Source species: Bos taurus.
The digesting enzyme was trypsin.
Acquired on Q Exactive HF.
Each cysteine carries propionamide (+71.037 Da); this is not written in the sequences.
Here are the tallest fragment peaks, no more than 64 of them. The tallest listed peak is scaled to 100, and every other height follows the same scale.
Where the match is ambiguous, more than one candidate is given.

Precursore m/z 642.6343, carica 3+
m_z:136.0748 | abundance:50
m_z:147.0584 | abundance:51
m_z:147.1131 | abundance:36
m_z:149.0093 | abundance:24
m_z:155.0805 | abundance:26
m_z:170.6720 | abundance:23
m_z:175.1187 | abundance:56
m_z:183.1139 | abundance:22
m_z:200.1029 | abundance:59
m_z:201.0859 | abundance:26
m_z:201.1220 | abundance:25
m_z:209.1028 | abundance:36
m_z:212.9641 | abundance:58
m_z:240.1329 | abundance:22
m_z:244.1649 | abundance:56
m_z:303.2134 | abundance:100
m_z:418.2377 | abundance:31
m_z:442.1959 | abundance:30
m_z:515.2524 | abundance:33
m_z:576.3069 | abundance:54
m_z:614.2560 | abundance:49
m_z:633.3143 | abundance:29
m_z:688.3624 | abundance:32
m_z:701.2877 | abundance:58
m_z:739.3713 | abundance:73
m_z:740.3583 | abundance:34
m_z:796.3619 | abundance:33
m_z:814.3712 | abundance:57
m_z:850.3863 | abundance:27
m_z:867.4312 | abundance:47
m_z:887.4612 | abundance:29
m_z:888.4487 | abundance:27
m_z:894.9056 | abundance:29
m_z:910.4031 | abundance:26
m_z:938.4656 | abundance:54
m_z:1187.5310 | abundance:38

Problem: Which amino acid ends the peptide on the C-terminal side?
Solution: Arginine (R)

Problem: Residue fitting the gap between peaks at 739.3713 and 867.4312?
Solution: For a gap of 128.0599, the match is glutamine (Q), with residue mass 128.0586.

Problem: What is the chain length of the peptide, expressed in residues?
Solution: Number of residues: 16.

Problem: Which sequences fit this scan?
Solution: HAEFESLCAQYSADKR
Match confidence: 0.99

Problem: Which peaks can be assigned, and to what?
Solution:
136.0748 → immonium Y
175.1187 → y1
183.1139 → internal SL-H2O
200.1029 → internal AQ
201.0859 → internal AE
201.1220 → internal SL
209.1028 → b2
303.2134 → y2
418.2377 → y3
576.3069 → y5
614.2560 → b5
701.2877 → b6
739.3713 → y6
796.3619 → b7-H2O
814.3712 → b7
850.3863 → y14-H2O^2+
867.4312 → y7
894.9056 → y15^2+
938.4656 → y8